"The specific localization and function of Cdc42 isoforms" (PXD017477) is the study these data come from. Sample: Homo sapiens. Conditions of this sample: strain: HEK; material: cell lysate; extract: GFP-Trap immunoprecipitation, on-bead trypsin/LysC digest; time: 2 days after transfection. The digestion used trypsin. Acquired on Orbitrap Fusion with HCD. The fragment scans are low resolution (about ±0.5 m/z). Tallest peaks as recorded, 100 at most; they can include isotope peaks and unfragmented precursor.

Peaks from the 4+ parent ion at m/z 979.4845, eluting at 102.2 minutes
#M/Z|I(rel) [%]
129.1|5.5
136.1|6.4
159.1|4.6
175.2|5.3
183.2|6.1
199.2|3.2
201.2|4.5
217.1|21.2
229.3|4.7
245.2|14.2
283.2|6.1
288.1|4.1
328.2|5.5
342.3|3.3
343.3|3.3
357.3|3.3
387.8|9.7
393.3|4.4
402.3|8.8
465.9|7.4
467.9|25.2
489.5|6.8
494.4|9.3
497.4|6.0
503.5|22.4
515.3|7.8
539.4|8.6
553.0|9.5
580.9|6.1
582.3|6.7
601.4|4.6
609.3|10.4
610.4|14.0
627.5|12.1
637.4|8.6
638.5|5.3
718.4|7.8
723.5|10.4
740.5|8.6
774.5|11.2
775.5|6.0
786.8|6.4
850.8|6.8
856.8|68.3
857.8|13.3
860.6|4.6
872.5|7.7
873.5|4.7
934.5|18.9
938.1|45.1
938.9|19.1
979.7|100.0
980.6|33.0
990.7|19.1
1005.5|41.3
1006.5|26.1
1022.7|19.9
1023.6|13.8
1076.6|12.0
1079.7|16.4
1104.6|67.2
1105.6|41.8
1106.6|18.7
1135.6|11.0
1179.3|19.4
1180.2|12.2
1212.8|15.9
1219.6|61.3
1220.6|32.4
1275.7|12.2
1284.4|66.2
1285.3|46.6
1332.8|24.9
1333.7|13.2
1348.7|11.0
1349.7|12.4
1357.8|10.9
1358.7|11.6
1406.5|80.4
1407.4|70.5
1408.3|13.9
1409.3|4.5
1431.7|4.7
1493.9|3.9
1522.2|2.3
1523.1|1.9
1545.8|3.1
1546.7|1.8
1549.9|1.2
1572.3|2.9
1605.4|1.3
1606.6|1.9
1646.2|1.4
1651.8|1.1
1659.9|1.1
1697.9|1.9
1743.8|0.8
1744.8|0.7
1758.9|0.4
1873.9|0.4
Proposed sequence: VREFSVTDAVPFPISLIWNHDSEDTEGVHEVFSR
Match probability: 99%
Molecular formula: C176H260N46O56; Theoretical neutral mass: 3913.8911 Da; Mass error: +4.5 ppm; Matched intensity: 49%; Species: Homo sapiens; Measured neutral mass: 3913.909 Da
What each peak is:
1406.5: y24²⁺
856.8: y22³⁺
1104.6: b10
1284.4: y22²⁺
938.1: y24³⁺
1105.6: b10 M+1
1005.5: b9
1006.5: b9 M+1
467.9: b8²⁺
503.5: b9²⁺
1022.7: y17²⁺
1179.3: y20²⁺
934.5: b8
1212.8: b21²⁺
245.2: y2-NH3
1275.7: y11
1076.6: a10
774.5: y6
1135.6: y19²⁺
1348.7: b12
1357.8: y23²⁺
723.5: b13²⁺
387.8: y6²⁺
553.0: b10²⁺
637.4: y5
718.4: b6
515.3: b4-NH3
872.5: y15²⁺
465.9: y8²⁺
580.9: y10²⁺
775.5: y6 M+1
175.2: y1
159.1: imm. W
357.3: a3
1522.2: b27²⁺
1606.6: y14
1743.8: y15
1744.8: y15 M+1
1758.9: b16